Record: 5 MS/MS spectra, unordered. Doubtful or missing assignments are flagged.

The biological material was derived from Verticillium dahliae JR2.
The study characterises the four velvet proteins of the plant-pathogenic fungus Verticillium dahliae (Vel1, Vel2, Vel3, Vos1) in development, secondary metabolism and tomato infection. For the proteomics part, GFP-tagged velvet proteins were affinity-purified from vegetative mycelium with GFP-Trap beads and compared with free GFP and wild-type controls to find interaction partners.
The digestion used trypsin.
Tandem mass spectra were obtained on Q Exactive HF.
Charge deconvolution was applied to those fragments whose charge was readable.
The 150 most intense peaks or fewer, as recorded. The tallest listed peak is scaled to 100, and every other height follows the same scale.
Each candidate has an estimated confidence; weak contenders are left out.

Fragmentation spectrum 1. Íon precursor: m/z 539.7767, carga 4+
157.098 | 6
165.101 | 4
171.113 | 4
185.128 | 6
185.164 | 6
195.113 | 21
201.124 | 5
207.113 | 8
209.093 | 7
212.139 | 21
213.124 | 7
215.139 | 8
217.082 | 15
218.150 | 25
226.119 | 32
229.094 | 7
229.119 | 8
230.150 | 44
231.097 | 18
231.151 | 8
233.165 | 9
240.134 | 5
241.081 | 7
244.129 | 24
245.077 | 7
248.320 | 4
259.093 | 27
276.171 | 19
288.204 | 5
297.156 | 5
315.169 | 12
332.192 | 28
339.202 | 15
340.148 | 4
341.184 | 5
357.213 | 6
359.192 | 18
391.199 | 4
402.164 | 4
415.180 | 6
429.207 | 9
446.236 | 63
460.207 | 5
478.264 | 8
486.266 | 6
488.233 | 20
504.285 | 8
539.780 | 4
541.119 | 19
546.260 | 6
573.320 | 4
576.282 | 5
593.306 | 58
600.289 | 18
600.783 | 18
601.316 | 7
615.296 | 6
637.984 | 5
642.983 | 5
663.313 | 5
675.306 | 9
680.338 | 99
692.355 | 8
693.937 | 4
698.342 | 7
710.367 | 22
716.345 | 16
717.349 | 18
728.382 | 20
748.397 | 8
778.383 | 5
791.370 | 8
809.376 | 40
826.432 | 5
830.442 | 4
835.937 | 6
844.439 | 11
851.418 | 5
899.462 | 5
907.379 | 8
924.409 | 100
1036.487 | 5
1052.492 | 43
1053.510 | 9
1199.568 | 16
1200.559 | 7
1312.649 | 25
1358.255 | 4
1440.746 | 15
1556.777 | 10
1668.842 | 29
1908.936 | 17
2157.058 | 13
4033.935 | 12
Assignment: TKQ(deam)TLDRHLHASSSSMSLR [fairly high, 90%]
Chemical formula: C88H150N30O31S
Peak labels: 212.14: b2-H2O; 213.12: b2-NH3; 230.15: b2; 231.15: b2 13C; 288.20: y2; 297.16: y5(2+); 341.18: b3-H2O; 359.19: b3; 486.27: internal TLDR; 539.78: p(4+); 573.32: b5; 576.28: y5-NH3; 593.31: y5; 642.98: y17(3+); 663.31: y6-NH3; 680.34: y6; 826.43: b7-H2O; 844.44: b7; 899.46: y16(2+); 1312.65: y12; 1908.94: y17-H2O

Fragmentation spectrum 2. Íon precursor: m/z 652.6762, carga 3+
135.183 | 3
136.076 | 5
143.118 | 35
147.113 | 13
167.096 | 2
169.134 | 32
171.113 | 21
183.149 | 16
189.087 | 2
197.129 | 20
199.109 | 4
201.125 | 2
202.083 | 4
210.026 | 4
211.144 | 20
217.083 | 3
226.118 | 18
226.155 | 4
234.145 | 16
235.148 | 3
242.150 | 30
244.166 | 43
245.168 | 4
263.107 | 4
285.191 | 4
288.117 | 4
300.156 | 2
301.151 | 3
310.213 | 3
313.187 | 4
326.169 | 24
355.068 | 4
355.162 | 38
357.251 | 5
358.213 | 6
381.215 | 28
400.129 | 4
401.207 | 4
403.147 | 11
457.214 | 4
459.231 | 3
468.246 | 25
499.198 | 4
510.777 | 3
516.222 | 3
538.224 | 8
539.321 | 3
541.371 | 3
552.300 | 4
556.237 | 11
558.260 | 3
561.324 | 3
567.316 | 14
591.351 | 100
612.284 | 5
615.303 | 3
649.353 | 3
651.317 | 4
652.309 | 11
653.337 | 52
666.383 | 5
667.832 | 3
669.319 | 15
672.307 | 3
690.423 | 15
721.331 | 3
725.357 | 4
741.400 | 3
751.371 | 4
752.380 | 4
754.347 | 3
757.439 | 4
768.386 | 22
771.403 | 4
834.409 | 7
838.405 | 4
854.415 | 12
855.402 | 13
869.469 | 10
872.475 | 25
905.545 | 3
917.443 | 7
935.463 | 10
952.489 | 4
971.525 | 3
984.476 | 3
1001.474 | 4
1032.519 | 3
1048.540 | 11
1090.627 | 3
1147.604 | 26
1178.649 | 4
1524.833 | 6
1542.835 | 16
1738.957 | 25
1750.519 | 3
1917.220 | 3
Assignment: GIAAPLDMTNVDTDAIIPK at M+1 [high, 98%]
Chemical formula: C85H143N21O29S
Peak labels: 143.12: a2; 147.11: y1; 171.11: b2; 226.16: y2-H2O; 242.15: b3; 244.17: y2; 245.17: y2 13C; 285.19: a4; 288.12: internal TDA; 300.16: internal DAI; 313.19: b4; 326.17: internal PLD; 357.25: y3; 403.15: internal DTDA; 457.21: internal PLDM; 541.37: y5; 558.26: internal PLDMT; 672.31: internal PLDMTN; 751.37: b8-H2O; 752.38: b8-H2O 13C; 757.44: y7; 872.48: y8; 984.48: b10

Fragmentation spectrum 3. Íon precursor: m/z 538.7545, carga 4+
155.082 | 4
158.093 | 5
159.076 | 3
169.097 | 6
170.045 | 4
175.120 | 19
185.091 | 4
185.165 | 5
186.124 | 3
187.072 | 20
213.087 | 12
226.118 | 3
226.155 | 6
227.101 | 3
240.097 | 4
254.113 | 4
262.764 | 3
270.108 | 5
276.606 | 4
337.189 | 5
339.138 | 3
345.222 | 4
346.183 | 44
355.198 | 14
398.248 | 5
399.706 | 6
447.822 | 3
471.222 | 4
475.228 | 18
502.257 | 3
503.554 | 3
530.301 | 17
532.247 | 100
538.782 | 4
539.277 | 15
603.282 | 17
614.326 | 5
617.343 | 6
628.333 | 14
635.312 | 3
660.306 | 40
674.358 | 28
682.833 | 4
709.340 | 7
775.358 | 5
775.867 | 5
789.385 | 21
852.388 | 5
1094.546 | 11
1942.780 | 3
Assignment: KPEPAGEKADAPN(deam)GEGAGEGNR [fairly high, 90%]
Chemical formula: C87H138N28O36
Peak labels: 158.09: y1-NH3; 159.08: internal GE-CO; 169.10: b3-H2O(2+); 175.12: y1; 185.09: internal PN(deam)-CO; 187.07: internal GE; 213.09: internal PN(deam); 226.12: internal PAG; 226.16: b2; 227.10: internal PE; 270.11: internal PN(deam)G; 337.19: b3-H2O; 346.18: y3; 355.20: b3; 475.23: y4; 532.25: y5; 603.28: y6; 660.31: y7; 775.36: b16(2+); 775.87: b16(2+) 13C; 1094.55: b11

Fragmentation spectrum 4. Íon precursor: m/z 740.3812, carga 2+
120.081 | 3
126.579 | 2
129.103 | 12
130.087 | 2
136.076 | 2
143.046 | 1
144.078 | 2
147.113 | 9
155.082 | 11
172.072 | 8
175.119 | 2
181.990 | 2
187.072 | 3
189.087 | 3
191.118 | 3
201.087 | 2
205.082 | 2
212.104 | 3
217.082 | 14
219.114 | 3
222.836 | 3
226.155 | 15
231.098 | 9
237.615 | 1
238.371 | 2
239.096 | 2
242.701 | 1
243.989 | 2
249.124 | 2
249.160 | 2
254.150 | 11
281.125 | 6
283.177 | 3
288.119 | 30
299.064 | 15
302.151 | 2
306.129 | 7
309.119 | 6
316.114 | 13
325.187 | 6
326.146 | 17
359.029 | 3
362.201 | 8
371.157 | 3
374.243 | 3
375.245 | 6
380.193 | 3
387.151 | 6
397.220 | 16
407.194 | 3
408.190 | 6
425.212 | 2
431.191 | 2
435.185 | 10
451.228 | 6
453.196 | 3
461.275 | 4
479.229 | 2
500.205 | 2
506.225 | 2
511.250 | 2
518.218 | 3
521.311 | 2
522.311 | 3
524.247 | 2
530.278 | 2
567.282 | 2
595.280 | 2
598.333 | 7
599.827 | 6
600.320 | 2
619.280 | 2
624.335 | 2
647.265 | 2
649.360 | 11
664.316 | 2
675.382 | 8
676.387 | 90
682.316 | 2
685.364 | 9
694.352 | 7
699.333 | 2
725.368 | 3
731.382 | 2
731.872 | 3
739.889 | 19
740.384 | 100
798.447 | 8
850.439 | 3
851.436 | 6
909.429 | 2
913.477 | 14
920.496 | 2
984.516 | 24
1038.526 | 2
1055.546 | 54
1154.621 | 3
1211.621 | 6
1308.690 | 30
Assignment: (cam)-GGPGVAADISHVNTK [medium, 65%]
Peak labels: 129.10: y1-H2O; 130.09: y1-NH3; 144.08: a2; 147.11: y1; 172.07: b2; 212.10: internal GPG; 254.15: internal PGV; 325.19: internal PGVA; 326.15: b4; 362.20: y3; 397.22: a5; 425.21: b5; 461.28: y4; 511.25: internal PGVAAD; 567.28: b7; 598.33: y5; 664.32: b8-H2O; 682.32: b8; 685.36: y6; 731.38: p-H2O(2+); 731.87: p-NH3(2+); 740.38: p(2+); 798.45: y7; 913.48: y8; 984.52: y9; 1038.53: y10-NH3; 1055.55: y10; 1154.62: y11; 1211.62: y12; 1308.69: y13

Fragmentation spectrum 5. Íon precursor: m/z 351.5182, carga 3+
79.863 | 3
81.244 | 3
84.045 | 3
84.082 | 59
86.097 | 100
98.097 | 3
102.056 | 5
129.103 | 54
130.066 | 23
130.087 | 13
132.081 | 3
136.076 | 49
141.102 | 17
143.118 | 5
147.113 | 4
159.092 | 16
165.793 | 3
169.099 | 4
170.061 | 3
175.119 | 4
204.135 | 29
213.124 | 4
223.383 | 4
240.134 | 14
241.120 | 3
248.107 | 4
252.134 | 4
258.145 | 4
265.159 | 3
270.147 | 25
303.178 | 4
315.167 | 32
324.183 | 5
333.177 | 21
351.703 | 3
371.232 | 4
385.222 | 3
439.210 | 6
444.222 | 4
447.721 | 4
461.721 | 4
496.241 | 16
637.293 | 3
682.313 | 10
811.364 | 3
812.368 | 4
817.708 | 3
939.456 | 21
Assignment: IKEWYE(cam)K [medium, 75%]
Peak labels: 84.05: E-H2O immonium; 84.08: K-NH3 immonium; 86.10: L/I immonium; 102.06: E immonium; 129.10: y1-H2O; 130.09: y1-NH3; 136.08: Y immonium; 147.11: y1; 159.09: W immonium; 240.13: internal KE-H2O; 258.15: internal KE; 315.17: y2-H2O; 333.18: y2; 371.23: b3; 444.22: internal KEW; 461.72: y6-NH3(2+); 496.24: y3; 811.36: y5; 939.46: y6